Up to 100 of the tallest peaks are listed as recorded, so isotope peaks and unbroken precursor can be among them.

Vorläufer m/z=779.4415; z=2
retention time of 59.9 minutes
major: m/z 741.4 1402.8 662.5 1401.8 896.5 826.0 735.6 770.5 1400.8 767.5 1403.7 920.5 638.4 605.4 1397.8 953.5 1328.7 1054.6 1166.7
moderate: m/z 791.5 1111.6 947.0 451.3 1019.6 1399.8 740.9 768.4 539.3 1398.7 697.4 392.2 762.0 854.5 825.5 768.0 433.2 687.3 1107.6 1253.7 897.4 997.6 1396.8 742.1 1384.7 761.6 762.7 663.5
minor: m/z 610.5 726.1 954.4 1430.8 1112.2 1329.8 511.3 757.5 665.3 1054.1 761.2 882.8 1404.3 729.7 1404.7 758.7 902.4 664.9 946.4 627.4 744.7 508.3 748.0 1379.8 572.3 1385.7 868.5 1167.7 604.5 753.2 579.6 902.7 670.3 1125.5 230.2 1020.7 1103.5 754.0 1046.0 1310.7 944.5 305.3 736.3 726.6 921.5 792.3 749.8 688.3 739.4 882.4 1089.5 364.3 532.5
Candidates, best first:
1. (tmtpro)-SFVEEGPGK(tmtpro): near certain
Mods: a TMTpro tag on the N-terminus and a TMTpro tag on K9
Elemental formula: C58[13C]14H114N12[15N]4O21
Calculated monoisotopic mass: 1556.8696 Da
Explained intensity: 36%
Backbone bonds with an ion: 8 of 8
Neutral mass: 1556.868 Da
Matched peaks: 451.3 -> y1, 508.3 -> y2, 605.4 -> y3, 662.5 -> y4, 791.5 -> y5, 920.5 -> y6, 1019.6 -> y7, 1166.7 -> y8, 392.2 -> b1, 539.3 -> b2, 638.4 -> b3, 767.5 -> b4, 896.5 -> b5, 953.5 -> b6, 1107.6 -> b8, 1089.5 -> b8-H2O, 364.3 -> a1, 511.3 -> a2, 610.5 -> a3, 739.4 -> a4, 868.5 -> a5, 770.5 -> parent-H2O++, 663.5 -> y4 isotope, 792.3 -> y5 isotope, 897.4 -> b5 isotope, 921.5 -> y6 isotope, 954.4 -> b6 isotope, 1020.7 -> y7 isotope, 1167.7 -> y8 isotope

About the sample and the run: Sample origin: Streptomyces formicae. Experimental condition: material: whole-cell biomass; medium: SFM agar; time: 5 days growth. The proteins underwent trypsin digestion. MS instrument: Orbitrap Eclipse | fragmentation: CID. Expect fragment mass errors of up to 0.5 m/z.